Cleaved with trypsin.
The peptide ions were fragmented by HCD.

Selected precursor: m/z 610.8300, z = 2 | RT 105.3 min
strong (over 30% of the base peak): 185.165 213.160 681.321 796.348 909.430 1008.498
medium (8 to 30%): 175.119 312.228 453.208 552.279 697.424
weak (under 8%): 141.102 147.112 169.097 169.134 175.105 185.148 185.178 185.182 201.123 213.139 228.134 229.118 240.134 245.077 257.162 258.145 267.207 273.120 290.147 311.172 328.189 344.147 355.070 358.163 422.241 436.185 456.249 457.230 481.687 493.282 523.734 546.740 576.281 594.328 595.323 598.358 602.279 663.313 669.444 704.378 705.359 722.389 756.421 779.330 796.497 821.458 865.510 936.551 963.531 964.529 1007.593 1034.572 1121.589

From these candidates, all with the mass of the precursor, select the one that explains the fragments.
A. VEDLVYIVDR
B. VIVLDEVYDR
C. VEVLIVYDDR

B; VIVLDEVYDR. Matches (b and y ions) = 6 for A, 11 for B and 5 for C.

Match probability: 99%
Explained peaks: 175.119 (y_1); 185.165 (a_2); 201.123 (internal-LD-CO); 213.160 (b_2); 229.118 (internal-LD); 245.077 (internal-DE); 273.120 (y_2-NH3); 290.147 (y_2); 312.228 (b_3); 328.189 (internal-VLD); 344.147 (internal-DEV); 358.163 (internal-LDE); 436.185 (y_3-NH3); 453.208 (y_3); 457.230 (internal-VLDE); 552.279 (y_4); 663.313 (y_5-H2O); 681.321 (y_5); 796.348 (y_6); 909.430 (y_7); 1008.498 (y_8); 1121.589 (y_9)